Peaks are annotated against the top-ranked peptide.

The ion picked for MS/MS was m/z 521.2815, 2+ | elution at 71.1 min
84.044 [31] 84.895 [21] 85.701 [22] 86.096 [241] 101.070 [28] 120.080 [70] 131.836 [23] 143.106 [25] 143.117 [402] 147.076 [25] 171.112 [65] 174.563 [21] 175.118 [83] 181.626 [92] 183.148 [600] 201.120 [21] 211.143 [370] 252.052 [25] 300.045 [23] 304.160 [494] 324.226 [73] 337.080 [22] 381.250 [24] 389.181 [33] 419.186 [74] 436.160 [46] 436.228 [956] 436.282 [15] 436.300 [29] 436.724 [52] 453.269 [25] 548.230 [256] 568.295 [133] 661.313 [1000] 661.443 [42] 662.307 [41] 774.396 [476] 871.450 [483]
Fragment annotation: 84.044 -> immonium E-H2O, 86.096 -> immonium L/I, 143.117 -> a2, 171.112 -> b2, 175.118 -> y1, 183.148 -> internal IP-CO, 211.143 -> internal IP, 304.160 -> y2, 324.226 -> internal IPL, 381.250 -> b4, 419.186 -> y3, 436.228 -> y7++, 453.269 -> internal PLLE, 548.230 -> y4, 568.295 -> internal PLLED, 661.313 -> y5, 774.396 -> y6, 871.450 -> y7
Best hit: GIPLLEDER, confident, 99%
Modified residues: none
Molecular formula: C45H76N12O16
Calculated monoisotopic mass: 1040.5502 Da
Explained intensity: 90%
Bonds covered: 7 of 8
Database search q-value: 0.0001
Measured neutral mass: 1040.548 Da
Specificity: one end was not made by the enzyme

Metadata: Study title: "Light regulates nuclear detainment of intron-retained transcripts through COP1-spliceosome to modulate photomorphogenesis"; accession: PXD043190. The biological material was derived from Arabidopsis thaliana. The study asks how light and the E3 ligase COP1 control intron retention and nuclear detainment of intron-retained transcripts through the spliceosome during Arabidopsis seedling photomorphogenesis. For this proteomics part, tagged dominant cop1-6 suppressor proteins (DCS1–DCS6) were immunoprecipitated from overexpression lines, and co-purified proteins were identified to define the DCS interactomes and their links to the spliceosome. Sample conditions: genotype: DCS1 overexpression (YFP tag); treatment: immunoprecipitation bait DCS1 (YFP tag). The proteins had been digested by trypsin. Acquisition details: instrument Orbitrap Fusion, fragmentation HCD.